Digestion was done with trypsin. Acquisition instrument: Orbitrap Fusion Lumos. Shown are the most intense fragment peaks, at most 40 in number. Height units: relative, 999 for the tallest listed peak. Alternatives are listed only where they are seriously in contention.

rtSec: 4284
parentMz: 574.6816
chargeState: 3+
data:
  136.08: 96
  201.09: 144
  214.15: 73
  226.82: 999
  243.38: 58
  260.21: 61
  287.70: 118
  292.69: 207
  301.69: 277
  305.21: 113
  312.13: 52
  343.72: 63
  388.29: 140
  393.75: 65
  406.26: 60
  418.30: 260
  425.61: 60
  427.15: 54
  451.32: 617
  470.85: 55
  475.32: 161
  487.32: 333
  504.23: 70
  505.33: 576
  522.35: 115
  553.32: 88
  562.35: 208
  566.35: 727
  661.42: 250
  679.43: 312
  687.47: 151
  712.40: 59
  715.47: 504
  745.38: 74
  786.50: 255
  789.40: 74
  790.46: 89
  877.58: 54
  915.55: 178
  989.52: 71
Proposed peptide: [TMTpro]-LSPIAEQLDK[TMTpro], 99%
Calculated mass: 1721.0220 Da | Backbone bonds with an ion: 8 of 9 | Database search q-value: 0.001
Labelled peaks: {"AE internal": 201.09, "intact tag": 305.21, "b1": 418.30, "y1": 451.32, "b2-H2O": 487.32, "b2": 505.33, "y2": 566.35, "y3-H2O": 661.42, "y3": 679.43, "a4": 687.47, "b4": 715.47, "b5": 786.50, "y4-NH3": 790.46, "b6": 915.55}